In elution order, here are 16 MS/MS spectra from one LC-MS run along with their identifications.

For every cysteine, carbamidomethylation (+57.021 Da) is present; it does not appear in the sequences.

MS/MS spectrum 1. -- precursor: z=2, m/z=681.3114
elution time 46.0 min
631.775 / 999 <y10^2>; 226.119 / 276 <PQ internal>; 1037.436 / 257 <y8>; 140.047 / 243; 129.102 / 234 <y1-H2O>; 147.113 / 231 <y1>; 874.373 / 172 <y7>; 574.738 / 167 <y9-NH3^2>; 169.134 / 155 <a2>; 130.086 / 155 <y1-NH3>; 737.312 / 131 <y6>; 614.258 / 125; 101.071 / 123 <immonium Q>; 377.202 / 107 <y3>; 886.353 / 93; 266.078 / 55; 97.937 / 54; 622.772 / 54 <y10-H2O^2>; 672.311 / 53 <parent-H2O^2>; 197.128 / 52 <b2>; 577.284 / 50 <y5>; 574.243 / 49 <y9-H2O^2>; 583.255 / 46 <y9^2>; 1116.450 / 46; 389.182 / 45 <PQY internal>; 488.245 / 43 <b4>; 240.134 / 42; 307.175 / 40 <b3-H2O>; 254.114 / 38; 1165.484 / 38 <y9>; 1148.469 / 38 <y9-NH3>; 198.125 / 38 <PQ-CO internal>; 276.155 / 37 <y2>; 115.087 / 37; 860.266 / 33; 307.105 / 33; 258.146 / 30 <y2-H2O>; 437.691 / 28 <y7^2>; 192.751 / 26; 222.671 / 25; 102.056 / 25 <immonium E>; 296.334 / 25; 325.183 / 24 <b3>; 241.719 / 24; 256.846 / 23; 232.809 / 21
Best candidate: VPQYHCAETEK [very high]
Modifications: only the fixed ones | Calculated mass: 1360.6082 Da

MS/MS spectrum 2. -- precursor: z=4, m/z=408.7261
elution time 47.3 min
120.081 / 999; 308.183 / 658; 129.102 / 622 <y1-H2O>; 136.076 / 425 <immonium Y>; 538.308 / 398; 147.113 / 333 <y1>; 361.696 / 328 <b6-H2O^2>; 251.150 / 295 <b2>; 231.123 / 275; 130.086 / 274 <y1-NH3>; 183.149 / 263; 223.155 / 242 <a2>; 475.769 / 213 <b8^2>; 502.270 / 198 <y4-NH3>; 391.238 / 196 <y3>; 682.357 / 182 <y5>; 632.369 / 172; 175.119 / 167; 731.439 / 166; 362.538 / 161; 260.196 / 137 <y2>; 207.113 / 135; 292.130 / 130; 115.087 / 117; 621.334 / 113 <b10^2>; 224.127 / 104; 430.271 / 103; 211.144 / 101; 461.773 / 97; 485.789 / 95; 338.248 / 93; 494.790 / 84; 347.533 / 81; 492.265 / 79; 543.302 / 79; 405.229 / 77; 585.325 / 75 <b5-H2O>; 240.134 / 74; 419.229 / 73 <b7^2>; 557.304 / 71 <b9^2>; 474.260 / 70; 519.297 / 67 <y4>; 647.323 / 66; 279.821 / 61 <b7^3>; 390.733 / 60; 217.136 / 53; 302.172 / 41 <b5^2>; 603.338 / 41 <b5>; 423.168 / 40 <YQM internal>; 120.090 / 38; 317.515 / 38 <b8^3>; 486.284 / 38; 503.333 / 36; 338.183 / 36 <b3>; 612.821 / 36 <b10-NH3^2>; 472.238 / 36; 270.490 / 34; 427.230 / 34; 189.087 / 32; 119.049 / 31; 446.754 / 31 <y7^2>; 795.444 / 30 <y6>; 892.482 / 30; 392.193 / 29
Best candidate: HLSHKHPLYQMLK [very high]
Modifications: none | Calculated mass: 1630.8766 Da

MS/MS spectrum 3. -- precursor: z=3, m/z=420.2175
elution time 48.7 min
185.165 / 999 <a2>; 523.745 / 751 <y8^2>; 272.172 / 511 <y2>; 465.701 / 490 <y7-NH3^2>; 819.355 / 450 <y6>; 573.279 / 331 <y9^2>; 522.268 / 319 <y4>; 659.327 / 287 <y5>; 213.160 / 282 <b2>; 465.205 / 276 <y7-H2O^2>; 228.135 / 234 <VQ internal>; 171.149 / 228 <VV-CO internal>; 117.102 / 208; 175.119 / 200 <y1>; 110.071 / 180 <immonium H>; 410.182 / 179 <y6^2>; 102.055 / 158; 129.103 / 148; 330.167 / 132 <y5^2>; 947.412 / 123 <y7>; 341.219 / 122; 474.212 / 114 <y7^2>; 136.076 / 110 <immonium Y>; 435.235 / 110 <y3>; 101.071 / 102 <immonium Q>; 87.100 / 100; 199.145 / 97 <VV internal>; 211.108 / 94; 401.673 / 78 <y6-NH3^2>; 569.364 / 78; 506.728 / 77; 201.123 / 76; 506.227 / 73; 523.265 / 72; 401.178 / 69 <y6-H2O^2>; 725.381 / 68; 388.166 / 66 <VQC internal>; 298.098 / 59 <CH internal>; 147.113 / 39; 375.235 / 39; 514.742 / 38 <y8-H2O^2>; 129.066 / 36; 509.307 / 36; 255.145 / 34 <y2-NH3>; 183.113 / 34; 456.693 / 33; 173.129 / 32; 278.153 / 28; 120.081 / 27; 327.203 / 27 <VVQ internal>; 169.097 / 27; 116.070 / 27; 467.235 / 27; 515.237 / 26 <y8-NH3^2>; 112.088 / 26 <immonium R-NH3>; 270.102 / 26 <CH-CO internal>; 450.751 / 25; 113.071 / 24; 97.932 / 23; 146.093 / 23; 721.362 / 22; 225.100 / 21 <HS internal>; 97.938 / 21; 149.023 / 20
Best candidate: IVVQCHSYPR [very high]
Modifications: only the fixed ones | Calculated mass: 1257.6288 Da

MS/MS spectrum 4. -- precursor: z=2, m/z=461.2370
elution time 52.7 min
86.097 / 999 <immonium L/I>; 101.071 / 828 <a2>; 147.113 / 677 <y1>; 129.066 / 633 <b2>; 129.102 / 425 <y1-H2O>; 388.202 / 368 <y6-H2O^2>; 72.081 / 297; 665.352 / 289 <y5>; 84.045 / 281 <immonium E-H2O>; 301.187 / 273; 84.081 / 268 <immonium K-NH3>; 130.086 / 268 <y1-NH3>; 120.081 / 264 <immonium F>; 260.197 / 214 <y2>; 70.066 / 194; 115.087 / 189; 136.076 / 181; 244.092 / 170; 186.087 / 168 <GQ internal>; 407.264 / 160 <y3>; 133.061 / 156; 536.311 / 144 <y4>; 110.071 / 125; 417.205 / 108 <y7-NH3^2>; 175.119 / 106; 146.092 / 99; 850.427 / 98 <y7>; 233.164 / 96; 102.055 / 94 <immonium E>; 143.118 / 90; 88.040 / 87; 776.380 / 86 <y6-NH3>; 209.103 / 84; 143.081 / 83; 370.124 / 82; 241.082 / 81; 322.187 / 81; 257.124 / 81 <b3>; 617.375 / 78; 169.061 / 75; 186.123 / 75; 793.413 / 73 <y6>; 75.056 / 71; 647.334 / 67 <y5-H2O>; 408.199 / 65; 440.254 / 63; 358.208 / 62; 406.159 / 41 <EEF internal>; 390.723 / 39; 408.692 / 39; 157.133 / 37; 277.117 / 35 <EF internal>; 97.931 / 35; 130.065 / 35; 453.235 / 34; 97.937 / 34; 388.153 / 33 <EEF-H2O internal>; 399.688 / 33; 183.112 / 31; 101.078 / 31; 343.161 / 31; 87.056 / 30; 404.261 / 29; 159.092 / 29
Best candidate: AGQEEFLK [very high]
Modifications: none | Calculated mass: 920.4603 Da

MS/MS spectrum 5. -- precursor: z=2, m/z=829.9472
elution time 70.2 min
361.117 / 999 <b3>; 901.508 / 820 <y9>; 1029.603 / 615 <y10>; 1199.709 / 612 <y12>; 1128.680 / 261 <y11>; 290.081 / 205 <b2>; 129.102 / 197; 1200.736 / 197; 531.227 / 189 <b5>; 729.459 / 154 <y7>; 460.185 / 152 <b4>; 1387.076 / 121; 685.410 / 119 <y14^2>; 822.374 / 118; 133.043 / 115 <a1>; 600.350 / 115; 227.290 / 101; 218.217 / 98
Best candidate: CEAVAVKGDTILAVGR [high]
Modifications: only the fixed ones | Calculated mass: 1657.8821 Da

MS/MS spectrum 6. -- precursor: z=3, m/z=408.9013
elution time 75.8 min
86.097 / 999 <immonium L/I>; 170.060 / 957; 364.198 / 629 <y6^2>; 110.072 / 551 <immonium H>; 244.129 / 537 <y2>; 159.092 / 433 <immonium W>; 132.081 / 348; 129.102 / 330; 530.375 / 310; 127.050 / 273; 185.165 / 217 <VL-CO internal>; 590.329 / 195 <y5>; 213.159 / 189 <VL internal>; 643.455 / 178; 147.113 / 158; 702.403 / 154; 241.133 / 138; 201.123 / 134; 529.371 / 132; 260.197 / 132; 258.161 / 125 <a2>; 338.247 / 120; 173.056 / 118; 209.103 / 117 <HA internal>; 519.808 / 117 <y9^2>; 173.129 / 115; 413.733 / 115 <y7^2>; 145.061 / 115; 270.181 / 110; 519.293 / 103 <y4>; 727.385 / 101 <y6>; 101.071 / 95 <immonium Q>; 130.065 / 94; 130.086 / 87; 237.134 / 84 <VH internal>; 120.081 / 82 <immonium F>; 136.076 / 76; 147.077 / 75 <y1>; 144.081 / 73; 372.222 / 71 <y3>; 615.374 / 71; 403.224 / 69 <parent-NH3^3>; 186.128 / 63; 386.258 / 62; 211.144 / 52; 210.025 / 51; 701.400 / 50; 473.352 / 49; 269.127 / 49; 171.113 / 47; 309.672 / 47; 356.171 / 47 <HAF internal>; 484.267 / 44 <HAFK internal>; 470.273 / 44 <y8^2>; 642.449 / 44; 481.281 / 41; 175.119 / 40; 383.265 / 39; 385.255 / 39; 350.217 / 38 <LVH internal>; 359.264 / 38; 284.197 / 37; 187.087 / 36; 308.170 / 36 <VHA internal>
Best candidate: WVLVHAFKPQ [very high]
Modifications: none | Calculated mass: 1223.6815 Da

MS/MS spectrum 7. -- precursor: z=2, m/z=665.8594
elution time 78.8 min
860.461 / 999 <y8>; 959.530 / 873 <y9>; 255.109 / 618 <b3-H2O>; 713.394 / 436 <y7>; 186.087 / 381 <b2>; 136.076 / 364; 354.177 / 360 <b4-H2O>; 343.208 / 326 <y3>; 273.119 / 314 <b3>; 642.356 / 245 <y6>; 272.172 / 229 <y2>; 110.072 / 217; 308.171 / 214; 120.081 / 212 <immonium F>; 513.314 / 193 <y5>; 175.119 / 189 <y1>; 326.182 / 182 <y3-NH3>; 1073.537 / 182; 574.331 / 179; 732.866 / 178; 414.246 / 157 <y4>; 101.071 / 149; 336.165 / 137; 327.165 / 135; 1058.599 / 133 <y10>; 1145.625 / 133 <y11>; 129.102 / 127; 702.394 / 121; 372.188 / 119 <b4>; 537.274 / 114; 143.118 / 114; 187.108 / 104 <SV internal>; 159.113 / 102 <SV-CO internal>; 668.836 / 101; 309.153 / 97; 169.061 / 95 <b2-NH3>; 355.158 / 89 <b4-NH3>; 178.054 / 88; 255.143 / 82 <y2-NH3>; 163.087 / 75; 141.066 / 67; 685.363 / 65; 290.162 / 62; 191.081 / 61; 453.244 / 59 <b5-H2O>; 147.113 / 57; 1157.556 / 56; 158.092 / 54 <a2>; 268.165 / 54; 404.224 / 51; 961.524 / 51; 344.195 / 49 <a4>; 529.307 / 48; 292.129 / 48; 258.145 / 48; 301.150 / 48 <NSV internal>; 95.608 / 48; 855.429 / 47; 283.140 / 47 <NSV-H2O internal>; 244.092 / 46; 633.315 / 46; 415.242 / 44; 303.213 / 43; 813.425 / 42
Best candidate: ANSVVFAEVAAPR [very high]
Modifications: none | Calculated mass: 1329.7041 Da

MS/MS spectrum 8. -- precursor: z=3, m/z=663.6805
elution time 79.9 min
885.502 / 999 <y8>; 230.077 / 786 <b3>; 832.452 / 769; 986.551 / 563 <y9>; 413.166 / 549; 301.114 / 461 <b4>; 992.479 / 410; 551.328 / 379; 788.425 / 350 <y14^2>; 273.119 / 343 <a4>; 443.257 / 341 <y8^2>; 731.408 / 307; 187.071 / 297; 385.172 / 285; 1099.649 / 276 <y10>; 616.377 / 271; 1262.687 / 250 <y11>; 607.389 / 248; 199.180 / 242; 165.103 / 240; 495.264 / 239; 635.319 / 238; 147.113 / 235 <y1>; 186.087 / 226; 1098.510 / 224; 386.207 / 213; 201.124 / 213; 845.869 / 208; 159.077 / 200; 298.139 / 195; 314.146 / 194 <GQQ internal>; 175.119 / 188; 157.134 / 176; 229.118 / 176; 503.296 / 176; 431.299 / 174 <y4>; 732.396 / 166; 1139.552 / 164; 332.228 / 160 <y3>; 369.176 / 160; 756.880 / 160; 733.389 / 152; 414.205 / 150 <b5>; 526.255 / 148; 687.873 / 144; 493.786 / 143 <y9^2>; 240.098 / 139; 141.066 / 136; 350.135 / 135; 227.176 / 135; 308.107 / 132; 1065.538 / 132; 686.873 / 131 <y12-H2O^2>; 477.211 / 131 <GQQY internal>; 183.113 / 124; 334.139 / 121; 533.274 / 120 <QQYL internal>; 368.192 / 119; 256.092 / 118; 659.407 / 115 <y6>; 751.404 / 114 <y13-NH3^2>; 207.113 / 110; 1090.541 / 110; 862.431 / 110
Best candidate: GGDALGQQYLTPEEVVGKK [very high]
Modifications: none | Calculated mass: 1988.0215 Da

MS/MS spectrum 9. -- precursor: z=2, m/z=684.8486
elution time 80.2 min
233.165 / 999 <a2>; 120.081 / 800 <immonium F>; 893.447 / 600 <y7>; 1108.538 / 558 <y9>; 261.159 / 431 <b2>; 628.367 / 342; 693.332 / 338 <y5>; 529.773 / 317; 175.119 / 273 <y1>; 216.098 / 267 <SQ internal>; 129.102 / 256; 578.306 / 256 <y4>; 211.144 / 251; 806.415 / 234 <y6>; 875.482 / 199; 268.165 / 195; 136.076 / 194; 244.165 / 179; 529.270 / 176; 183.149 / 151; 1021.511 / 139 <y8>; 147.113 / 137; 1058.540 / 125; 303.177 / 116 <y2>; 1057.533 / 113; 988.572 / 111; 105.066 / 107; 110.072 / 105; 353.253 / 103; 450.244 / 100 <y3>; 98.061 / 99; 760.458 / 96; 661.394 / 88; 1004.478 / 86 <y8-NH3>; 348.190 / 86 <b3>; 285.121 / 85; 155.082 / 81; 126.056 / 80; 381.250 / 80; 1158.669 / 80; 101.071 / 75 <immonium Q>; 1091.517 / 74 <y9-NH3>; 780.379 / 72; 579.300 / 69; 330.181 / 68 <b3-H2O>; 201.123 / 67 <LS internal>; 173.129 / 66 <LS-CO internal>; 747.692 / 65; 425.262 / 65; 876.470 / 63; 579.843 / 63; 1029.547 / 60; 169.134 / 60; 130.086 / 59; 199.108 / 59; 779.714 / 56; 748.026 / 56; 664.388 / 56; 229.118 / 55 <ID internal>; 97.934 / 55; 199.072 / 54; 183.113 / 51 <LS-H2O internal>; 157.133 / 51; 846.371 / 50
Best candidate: FLSQSIDQFQR [very high]
Modifications: none | Calculated mass: 1367.6834 Da

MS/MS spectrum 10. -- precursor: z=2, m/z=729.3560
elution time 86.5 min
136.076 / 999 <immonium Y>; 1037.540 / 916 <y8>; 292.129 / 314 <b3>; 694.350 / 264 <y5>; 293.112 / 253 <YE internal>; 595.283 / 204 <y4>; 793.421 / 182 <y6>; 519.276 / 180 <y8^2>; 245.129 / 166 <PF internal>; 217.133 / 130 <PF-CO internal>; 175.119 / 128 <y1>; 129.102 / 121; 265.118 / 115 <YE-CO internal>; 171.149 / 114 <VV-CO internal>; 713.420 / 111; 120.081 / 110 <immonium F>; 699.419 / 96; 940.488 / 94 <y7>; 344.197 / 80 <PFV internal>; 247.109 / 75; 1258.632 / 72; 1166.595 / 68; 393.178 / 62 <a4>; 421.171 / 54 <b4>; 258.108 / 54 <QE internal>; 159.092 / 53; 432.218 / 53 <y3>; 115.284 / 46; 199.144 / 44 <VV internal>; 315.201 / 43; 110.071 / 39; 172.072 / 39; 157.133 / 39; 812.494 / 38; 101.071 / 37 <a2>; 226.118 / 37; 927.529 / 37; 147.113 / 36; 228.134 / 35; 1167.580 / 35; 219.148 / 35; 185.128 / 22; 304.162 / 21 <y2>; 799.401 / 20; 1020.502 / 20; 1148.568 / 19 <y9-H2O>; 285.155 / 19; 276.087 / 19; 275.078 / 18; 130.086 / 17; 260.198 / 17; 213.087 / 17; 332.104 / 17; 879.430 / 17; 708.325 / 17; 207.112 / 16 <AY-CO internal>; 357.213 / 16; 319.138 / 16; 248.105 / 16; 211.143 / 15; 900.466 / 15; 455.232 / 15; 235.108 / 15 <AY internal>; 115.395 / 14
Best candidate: GAYEPFVVYQER [very high]
Modifications: none | Calculated mass: 1456.6987 Da

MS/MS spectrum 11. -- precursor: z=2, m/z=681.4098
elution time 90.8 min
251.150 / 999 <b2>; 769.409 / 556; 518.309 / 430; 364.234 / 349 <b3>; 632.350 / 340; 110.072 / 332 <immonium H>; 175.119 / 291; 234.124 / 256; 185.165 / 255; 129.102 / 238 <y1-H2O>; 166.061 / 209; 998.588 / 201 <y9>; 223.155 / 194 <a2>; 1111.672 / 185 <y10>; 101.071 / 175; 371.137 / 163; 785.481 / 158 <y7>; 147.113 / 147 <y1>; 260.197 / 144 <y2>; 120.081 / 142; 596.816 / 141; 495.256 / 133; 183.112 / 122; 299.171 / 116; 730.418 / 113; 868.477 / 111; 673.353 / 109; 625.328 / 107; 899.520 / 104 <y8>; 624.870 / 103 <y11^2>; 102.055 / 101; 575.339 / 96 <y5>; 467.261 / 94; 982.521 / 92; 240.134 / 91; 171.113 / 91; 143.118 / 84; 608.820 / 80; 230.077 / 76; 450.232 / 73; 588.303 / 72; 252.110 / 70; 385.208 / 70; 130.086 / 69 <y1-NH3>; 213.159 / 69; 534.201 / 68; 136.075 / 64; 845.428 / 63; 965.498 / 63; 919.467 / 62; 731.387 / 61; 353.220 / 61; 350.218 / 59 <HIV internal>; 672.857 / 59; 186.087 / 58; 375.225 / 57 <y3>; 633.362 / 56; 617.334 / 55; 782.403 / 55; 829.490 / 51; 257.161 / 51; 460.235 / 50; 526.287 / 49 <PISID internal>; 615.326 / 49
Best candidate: LHIVNPISIDLK [very high]
Modifications: none | Calculated mass: 1360.8078 Da

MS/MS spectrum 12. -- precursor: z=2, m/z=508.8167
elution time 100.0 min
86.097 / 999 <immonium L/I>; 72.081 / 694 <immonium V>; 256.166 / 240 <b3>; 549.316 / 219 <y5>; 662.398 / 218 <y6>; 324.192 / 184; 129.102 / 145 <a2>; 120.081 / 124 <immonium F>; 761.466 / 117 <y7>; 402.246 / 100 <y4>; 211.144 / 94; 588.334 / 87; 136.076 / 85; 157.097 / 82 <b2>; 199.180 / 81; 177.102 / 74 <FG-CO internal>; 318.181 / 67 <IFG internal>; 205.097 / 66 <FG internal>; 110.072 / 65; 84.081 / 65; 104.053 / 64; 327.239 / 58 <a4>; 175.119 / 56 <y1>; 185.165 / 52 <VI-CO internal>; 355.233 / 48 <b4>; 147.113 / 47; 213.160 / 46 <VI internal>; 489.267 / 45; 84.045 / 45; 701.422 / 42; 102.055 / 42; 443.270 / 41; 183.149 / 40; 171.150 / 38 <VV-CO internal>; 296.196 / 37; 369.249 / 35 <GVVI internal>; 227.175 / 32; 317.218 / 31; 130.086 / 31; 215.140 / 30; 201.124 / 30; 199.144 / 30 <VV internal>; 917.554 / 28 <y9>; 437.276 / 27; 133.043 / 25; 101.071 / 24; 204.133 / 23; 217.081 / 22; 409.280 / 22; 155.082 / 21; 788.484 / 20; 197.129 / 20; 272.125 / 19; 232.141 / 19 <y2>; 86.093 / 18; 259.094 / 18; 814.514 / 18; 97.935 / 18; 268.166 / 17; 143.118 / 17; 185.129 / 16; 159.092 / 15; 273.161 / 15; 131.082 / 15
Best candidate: VGVVIFGLGR [very high]
Modifications: none | Calculated mass: 1015.6179 Da

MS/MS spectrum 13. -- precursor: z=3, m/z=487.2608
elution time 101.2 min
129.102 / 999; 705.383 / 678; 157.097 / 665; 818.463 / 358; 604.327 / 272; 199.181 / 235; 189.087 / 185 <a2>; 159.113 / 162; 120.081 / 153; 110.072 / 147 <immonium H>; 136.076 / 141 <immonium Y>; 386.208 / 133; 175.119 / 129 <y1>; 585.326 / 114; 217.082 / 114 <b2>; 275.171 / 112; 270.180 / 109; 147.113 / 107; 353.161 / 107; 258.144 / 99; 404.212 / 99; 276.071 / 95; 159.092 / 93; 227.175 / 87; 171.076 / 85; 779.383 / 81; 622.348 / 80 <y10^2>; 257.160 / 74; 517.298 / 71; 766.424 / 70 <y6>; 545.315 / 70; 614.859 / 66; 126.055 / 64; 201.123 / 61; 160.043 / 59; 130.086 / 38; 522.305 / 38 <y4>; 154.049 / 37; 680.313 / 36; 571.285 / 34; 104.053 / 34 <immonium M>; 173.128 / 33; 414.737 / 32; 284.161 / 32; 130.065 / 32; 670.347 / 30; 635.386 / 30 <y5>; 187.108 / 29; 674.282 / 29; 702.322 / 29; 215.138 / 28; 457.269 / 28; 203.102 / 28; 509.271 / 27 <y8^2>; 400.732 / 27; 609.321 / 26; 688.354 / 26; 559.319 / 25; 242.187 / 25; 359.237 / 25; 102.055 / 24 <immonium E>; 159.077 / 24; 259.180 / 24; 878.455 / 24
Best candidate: SELINHMLAYIR [high]
Modifications: none | Calculated mass: 1458.7653 Da

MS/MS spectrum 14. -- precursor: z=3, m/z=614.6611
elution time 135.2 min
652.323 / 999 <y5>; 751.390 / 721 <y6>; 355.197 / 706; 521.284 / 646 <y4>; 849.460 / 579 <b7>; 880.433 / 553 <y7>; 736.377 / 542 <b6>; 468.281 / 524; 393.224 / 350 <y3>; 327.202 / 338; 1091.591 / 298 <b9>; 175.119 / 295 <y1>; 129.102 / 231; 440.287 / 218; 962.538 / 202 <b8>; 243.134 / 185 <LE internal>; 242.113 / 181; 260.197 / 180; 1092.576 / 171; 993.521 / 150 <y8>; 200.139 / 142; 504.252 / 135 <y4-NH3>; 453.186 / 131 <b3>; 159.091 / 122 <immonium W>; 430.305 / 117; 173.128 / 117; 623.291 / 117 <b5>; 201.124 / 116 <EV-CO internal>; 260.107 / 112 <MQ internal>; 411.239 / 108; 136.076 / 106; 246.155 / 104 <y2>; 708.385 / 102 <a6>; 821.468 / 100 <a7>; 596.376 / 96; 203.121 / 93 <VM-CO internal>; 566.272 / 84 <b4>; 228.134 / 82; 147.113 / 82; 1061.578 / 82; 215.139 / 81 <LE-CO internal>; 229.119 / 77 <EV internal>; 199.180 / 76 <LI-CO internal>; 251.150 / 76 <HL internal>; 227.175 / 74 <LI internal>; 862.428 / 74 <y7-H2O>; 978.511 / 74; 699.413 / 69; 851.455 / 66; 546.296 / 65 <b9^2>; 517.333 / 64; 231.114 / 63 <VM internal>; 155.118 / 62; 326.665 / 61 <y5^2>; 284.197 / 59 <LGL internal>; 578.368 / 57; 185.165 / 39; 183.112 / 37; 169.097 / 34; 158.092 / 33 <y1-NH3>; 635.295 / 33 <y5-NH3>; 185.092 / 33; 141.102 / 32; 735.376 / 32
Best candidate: WEHLGLILEVMQFAR [very high]
Modifications: none | Calculated mass: 1840.9658 Da

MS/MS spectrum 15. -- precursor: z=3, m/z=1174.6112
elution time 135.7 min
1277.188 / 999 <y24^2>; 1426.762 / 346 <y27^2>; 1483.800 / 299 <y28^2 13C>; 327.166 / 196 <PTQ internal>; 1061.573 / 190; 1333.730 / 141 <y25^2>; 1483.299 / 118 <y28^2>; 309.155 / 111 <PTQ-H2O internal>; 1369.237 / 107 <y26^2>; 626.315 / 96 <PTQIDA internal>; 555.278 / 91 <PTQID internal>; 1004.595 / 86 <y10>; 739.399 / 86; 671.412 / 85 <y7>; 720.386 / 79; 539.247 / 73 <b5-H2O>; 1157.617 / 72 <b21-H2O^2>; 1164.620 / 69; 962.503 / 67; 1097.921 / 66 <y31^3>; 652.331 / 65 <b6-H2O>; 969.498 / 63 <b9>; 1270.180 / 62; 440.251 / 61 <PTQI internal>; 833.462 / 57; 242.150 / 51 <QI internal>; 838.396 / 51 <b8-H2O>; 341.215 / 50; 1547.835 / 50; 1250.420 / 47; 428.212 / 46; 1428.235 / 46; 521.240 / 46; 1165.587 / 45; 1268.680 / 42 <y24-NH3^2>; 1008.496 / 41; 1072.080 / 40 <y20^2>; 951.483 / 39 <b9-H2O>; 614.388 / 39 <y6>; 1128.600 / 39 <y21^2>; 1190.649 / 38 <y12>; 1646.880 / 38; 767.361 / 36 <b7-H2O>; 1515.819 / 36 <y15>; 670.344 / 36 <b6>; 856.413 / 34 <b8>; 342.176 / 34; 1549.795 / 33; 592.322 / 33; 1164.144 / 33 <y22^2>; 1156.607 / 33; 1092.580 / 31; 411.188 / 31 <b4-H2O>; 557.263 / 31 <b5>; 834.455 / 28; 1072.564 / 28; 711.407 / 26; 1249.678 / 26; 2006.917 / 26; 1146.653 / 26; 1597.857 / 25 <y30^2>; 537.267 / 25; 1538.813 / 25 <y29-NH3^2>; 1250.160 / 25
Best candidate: ETPTQIDAIPEAITELQRPVEADFSVGPSGLIK [high]
Modifications: none | Calculated mass: 3520.8301 Da

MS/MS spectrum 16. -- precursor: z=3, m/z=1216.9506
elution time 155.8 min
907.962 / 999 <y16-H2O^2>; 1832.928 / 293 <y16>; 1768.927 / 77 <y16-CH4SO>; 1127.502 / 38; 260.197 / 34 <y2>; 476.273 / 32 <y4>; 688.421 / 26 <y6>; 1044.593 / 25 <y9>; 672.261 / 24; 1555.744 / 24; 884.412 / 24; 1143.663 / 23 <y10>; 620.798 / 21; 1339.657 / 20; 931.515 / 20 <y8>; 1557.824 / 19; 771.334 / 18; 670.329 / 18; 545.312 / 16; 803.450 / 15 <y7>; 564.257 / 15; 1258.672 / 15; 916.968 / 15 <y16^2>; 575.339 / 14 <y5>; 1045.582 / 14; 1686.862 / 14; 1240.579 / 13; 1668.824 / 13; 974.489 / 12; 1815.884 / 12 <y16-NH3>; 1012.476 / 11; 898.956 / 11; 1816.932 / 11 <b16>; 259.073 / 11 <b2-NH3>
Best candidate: M(ox)QFLGYHLNIAEVGARM(ox)EGLQDVIQDIVSEIK [high]
Modifications: oxidation on M1 and oxidation on M17 | Calculated mass: 3647.8328 Da

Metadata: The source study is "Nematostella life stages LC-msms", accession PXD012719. The origin of the sample is Nematostella vectensis. The protease used was trypsin. Instrument used: Q Exactive. Fragmentation used: HCD.